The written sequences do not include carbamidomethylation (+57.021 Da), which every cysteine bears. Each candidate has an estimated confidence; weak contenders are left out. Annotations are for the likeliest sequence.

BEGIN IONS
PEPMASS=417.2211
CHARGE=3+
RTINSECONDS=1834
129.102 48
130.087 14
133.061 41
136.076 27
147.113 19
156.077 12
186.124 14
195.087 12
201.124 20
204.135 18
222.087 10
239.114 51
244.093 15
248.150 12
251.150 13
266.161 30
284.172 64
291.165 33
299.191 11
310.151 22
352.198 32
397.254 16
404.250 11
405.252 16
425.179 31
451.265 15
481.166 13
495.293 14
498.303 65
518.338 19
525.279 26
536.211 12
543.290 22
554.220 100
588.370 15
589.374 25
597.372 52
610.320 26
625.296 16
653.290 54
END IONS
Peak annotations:
| m/z | ion |
|---|---|
| 147.113 | y1 |
| 284.172 | y2 |
| 397.254 | y3 |
| 498.303 | y4 |
| 597.372 | y5 |
| 299.191 | y5(2+) |
| 239.114 | b2 |
| 310.151 | b3 |
| 425.179 | b4 |
| 554.220 | b5 |
| 653.290 | b6 |
| 129.102 | y1-H2O |
| 130.087 | y1-NH3 |
| 266.161 | y2-H2O |
| 536.211 | b5-H2O |
| 625.296 | a6 |
| 201.124 | internal VT |
| 251.150 | internal LH |
| 352.198 | internal TLH |
| 451.265 | internal VTLH |
Matches:
1. THADEVVTLHK	99%
Chemical formula: C54H88N16O18 | Intensity explained: 64% | Cleavages seen: 9 of 10 | Measured neutral mass: 1248.641 Da | Order not fixed by the main ion series: T1-H2

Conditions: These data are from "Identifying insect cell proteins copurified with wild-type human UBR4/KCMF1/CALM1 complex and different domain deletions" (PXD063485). The sample was prepared from Trichoplusia ni. Sample details: strain: High Five cells; material: purified recombinant human UBR4/KCMF1/CALM1 complex with copurified insect proteins; extract: HisTrap affinity and size-exclusion purification. Digestion protease: trypsin. Instrument and fragmentation method: Orbitrap Exploris 480, HCD.